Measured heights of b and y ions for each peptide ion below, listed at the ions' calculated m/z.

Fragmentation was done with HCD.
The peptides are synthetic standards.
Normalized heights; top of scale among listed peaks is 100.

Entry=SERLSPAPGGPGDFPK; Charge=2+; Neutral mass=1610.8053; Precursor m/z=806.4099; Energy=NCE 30
mass;Relative intensity %;ion
244.166;100;y2
391.234;57;y3
573.299;14;b5
698.373;14;y14^2+
741.389;71;b7
871.431;43;y9
952.485;29;b10
1039.521;14;y11
1221.586;100;b13
1368.654;57;b14

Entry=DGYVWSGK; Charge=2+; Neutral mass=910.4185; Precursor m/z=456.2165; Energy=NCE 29
mass;Relative intensity %;ion
147.113;11;y1
173.056;11;b2
204.134;21;y2
288.661;3;y5^2+
291.166;61;y3
336.119;33;b3
370.192;5;y6^2+
435.187;1;b4
477.246;100;y4
576.314;100;y5
739.377;21;y6
796.399;6;y7

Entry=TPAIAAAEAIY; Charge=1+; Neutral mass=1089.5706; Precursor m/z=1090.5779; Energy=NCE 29
mass;Relative intensity %;ion
199.108;9;b2
270.145;47;b3
295.165;2;y2
383.229;41;b4
454.266;62;b5
525.303;100;b6
596.340;54;b7
708.356;2;y7
725.383;66;b8
796.420;79;b9
909.504;13;b10

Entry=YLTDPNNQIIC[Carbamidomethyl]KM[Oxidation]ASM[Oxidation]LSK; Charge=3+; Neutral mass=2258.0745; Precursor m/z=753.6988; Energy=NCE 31
mass;Relative intensity %;ion
147.113;38;y1
234.145;17;y2
277.155;71;b2
347.229;8;y3
378.202;12;b3
493.229;29;b4
544.251;17;y9^2+
581.296;17;y5
590.282;17;b5
652.333;17;y6
721.364;29;y12^2+
778.386;17;y13^2+
799.369;8;y7
835.407;8;y14^2+
883.934;100;y15^2+
927.464;8;y8
941.447;21;y16^2+
991.971;50;y17^2+
1059.510;8;b9
1087.495;21;y9
1200.578;17;y10
1313.663;8;y11

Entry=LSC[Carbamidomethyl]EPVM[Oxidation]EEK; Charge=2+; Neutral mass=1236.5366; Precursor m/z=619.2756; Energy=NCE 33
mass;Relative intensity %;ion
147.113;4;y1
201.123;18;b2
276.155;5;y2
361.154;5;b3
374.681;8;y6^2+
405.198;5;y3
490.197;4;b4
519.218;12;y8^2+
552.233;13;y4
562.734;3;y9^2+
651.302;5;y5
748.355;100;y6
877.397;20;y7
1037.428;15;y8
1124.460;14;y9

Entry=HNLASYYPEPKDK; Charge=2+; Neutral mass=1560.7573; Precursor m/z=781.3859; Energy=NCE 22
mass;Relative intensity %;ion
252.109;89;b2
262.140;13;y2
365.193;43;b3
436.230;43;b4
487.287;87;y4
523.262;14;b5
686.326;25;b6
708.333;82;b12^2+
712.856;75;y12^2+
713.383;100;y6
849.389;83;b7
876.446;37;y7
1039.510;14;y8
1075.484;77;b9
1126.542;47;y9
1197.579;41;y10
1310.663;67;y11
1424.706;28;y12

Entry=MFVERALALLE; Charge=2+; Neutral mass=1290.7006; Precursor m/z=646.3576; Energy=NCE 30
mass;Relative intensity %;ion
148.060;26;y1
261.145;57;y2
279.116;11;b2
378.185;2;b3
424.228;6;b7^2+
445.266;2;y4
459.747;11;b8^2+
516.289;3;b9^2+
663.328;4;b5
734.365;6;b6
785.488;3;y7
847.449;17;b7
914.531;6;y8
918.487;58;b8
1013.599;18;y9
1031.571;100;b9
1144.655;16;b10
1160.667;4;y10

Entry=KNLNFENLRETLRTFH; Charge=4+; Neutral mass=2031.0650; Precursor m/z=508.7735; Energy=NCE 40
mass;Relative intensity %;ion
156.077;100;y1
225.131;2;y5^3+
243.145;6;b2
303.145;7;y2
337.193;1;y5^2+
356.229;3;b3
387.716;4;y6^2+
404.193;6;y3
429.570;5;y10^3+
472.585;2;y11^3+
521.607;8;y12^3+
530.288;4;y8^2+
560.294;4;y4
586.830;6;y9^2+
597.316;2;y14^3+
617.341;4;b5
635.331;8;y15^3+
643.852;25;y10^2+
673.378;3;y5
708.373;29;y11^2+
774.426;6;y6
781.907;41;y12^2+
838.929;53;y13^2+
895.471;4;y14^2+
903.468;5;y7

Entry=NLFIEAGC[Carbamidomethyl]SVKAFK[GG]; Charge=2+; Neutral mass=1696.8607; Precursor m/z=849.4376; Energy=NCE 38
mass;Relative intensity %;ion
228.134;70;b2
261.156;54;y1
375.203;100;b3
408.224;24;y2
479.261;11;y3
488.287;6;b4
607.356;50;y4
617.329;5;b5
706.425;9;y5
793.457;9;y6
953.487;6;y7
1010.509;22;y8
1081.546;20;y9
1210.589;19;y10
1323.673;9;y11

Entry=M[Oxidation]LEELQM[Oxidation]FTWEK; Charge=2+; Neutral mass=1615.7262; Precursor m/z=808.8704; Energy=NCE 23
mass;Relative intensity %;ion
147.113;23;y1
261.127;100;b2
276.155;40;y2
390.169;74;b3
462.235;57;y3
493.226;1;y7^2+
519.212;55;b4
549.768;3;y8^2+
563.282;45;y4
614.289;8;y9^2+
632.296;44;b5
678.811;13;y10^2+
710.351;39;y5
735.353;4;y11^2+
760.355;21;b6
857.386;52;y6
907.390;17;b7
985.445;84;y7
1054.458;16;b8
1098.529;52;y8
1155.506;19;b9
1227.571;70;y9
1341.585;9;b10
1356.614;70;y10
1469.698;5;y11
1470.628;10;b11